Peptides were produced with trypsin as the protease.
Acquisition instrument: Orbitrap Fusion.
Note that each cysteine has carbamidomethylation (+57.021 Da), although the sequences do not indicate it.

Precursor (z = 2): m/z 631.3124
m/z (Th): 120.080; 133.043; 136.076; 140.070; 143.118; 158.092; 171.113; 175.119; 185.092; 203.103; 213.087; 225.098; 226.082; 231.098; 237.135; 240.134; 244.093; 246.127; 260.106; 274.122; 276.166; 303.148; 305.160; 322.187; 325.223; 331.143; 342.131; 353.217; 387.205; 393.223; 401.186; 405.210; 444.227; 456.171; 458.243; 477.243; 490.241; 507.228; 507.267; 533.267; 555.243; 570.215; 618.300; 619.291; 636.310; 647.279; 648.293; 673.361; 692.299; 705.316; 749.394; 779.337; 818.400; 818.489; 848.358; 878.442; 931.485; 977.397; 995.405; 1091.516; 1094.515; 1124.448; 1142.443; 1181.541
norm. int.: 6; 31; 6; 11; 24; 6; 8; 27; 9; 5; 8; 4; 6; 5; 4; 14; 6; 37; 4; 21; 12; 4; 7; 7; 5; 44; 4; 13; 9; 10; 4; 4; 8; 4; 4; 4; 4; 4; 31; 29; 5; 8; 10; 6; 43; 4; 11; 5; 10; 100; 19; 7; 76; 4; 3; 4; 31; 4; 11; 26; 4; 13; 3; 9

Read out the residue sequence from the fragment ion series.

Precursor m/z = 631.3124, charge = 2+, neutral mass = 1260.610 Da.

y ions read from the C-terminal end; the starting point is water plus a proton (19.018):
y1 175.119: +156.101 = R
y2 276.166: +101.047 = T
y3 405.210: +129.044 = E
y4 533.267: +128.057 = Q
y5 648.293: +115.026 = D
y6 705.316: +57.023 = G
y7 818.400: +113.084 = L/I
y8 931.485: +113.085 = L/I
y9 1091.516: +160.031 = C(+57.02)
Interval from the last y ion to the full peptide (MH+): 170.10 = a mass that would fit A + V, or G + L/I

Reading from the N-terminal end, the b series starts at a proton (1.007):
b2 171.113: +170.106 = a mass that would fit A + V, or G + L/I
b3 331.143: +160.030 = C(+57.02)
b4 444.227: +113.084 = L/I

Result: [170.106]CLLGDQETR, incomplete where a mass is shown. Each L may be isoleucine.

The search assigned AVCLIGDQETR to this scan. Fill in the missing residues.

170.106 = AV (calculated 170.106)
The peptide's calculated mass is 1260.613 Da.

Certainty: almost certain, 99%
Matched peaks: y1 (175.119), y2 (276.166), y3 (405.210), y4 (533.267), y5 (648.293), y6 (705.316), y7 (818.400), y8 (931.485), y9 (1091.516), b2 (171.113), b3 (331.143), b4 (444.227), y1-NH3 (158.092), y7-NH3(2+) (401.186), a2 (143.118), a3 (303.148), int. DQ (244.093), int. CL-CO (246.127), int. VC (260.106), int. CL (274.122), int. CLI (387.205), immonium C(cam) (133.043)
Further peaks fit a co-eluting peptide: ETENVHSSEEIENAFR, 3+, precursor 630.95. Ions: b2 (231.098), y2 (322.187), y3 (393.223), y4 (507.267), y5 (636.310), y6 (749.394), y7 (878.442), y9 (1094.515), y10 (1181.541)